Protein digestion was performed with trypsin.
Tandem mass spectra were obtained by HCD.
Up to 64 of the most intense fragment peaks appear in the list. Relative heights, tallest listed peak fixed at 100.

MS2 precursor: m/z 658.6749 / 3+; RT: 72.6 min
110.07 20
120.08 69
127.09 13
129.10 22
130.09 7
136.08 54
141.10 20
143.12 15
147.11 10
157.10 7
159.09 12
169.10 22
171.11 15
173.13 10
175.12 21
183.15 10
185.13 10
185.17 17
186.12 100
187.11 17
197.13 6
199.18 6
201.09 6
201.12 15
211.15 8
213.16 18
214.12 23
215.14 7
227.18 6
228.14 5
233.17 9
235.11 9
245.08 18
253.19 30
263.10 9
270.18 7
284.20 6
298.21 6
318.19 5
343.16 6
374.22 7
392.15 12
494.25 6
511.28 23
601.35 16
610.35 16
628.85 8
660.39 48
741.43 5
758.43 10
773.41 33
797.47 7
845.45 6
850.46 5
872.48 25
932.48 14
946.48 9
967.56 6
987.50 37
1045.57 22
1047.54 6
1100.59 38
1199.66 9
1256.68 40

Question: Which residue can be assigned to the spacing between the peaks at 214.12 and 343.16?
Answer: Measured gap 129.04 versus residue mass 129.04: a match to glutamate (E).

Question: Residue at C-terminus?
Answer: R, that is, arginine.

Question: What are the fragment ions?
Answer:
y1 +R: 175.12
y3 +QA: 374.22
y4 +H: 511.28
y5 +V: 610.35
y6 +Y: 773.41
y7 +V: 872.48
y8++ +D: 494.25
y9 +L: 1100.59
y10 +V: 1199.66
y11 +G: 1256.68
y11++: 628.85
b2 +NV: 214.12
b3 +E: 343.16
a2: 186.12
internal GV-CO: 129.10
internal IG-CO: 143.12
internal GV: 157.10
internal IG: 171.11
internal VL-CO: 185.17
internal VL: 213.16
internal DF-CO: 235.11
internal ED: 245.08
internal DF: 263.10
internal IGV: 270.18
internal FIG: 318.19
internal EDF: 392.15
imm(H): 110.07
imm(F): 120.08
imm(Y): 136.08

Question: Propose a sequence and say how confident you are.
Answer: NVEDFIGVLDVYVHQAR (prob. 99%)

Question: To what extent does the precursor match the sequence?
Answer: Theory gives m/z 658.6742; the error is then +1.1 ppm.

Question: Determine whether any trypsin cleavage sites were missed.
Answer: No site was missed.